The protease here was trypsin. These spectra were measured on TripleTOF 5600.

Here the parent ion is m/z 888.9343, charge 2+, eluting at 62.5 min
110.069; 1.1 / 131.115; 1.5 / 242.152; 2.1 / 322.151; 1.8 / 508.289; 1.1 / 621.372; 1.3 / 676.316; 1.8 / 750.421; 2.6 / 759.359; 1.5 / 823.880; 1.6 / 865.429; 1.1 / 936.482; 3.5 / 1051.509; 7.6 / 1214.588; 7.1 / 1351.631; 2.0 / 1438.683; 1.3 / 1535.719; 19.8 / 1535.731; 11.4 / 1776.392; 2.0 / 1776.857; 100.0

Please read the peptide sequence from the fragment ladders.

The precursor has m/z 888.9343 and charge 2+, which gives a neutral mass of 1775.854 Da.

y ladder (C-terminus first), start = water + proton (19.018):
y 508.289: +489.271 = a gap that this step does not resolve
y 621.372: +113.083 = L/I
y 750.421: +129.049 = E
y 865.429: +115.008 = D
y 936.482: +71.053 = A
y 1051.509: +115.027 = D
y 1214.588: +163.079 = Y
y 1351.631: +137.043 = H
y 1438.683: +87.052 = S
y 1535.719: +97.036 = P
Delta mass, final y ion to intact peptide (MH+): 241.14 = a gap that may be L/I + Q (this step gives no order)

That gives {241.14}PSHYDADEL{489.271}; these steps do not settle the rest. I and L are not distinguished.

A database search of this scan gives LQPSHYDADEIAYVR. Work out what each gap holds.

241.14 = LQ (calculated 241.143)
489.271 = AYVR (calculated 489.270)
Peptide mass: 1775.848 Da (calculated).

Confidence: 99%
Peak identities:
mz,ion
1776.857,parent
1535.719,y13
1051.509,y9
1214.588,y10
936.482,y8
750.421,y6
242.152,b2
1351.631,y11
322.151,int(PSH)
676.316,y11++
823.880,y14-NH3++
759.359,y13-H2O++
621.372,y5
1438.683,y12
110.069,H immonium
508.289,y4
865.429,y7